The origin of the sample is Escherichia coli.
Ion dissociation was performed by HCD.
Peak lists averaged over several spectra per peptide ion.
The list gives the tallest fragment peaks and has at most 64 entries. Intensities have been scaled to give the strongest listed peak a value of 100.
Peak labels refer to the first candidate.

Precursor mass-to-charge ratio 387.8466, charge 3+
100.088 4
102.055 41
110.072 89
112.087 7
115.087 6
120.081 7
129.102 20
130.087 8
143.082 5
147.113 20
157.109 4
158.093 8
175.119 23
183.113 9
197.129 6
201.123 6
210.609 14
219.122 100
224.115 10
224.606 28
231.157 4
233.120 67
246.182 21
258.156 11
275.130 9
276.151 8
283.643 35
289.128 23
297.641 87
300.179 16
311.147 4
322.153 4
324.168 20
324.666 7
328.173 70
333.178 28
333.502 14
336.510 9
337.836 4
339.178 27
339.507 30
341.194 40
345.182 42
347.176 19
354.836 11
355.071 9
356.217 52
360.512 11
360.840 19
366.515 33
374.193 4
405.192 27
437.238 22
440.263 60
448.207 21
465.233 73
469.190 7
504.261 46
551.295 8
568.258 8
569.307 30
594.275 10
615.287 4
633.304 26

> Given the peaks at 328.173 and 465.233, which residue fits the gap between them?
Measured gap 137.060 versus residue mass 137.059: a match to histidine (H).

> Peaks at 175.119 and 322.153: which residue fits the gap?
Spacing 147.034 -> methionine (M) with oxidation, residue mass 147.035.

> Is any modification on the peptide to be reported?
Yes, specifically oxidation on M7 and oxidation on M8.

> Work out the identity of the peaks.
175.119 y1 +R, 322.153 y2 +M[Oxidation], 469.190 y3 +M[Oxidation], 568.258 y4 +V, 328.173 b3 +RGN, 465.233 b4 +H, 233.120 b4(2+), 594.275 b5 +E, 297.641 b5(2+), 347.176 b6(2+) +V, 157.109 y1-18, 158.093 y1-17, 258.156 y2-64, 405.192 y3-64, 504.261 y4-64, 633.304 y5-64, 311.147 b3-17, 448.207 b4-17, 224.115 b4-18(2+), 224.606 b4-17(2+), 289.128 b5-17(2+), 300.179 a3, 437.238 a4, 366.515 precursor-64(3+), 102.055 Imm-E, 110.072 Imm-H, 112.087 Imm-R-17

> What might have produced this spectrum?
  RGNHEVM[Oxidation]M[Oxidation]R, 99%

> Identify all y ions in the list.
y1, y2, y3 and y4.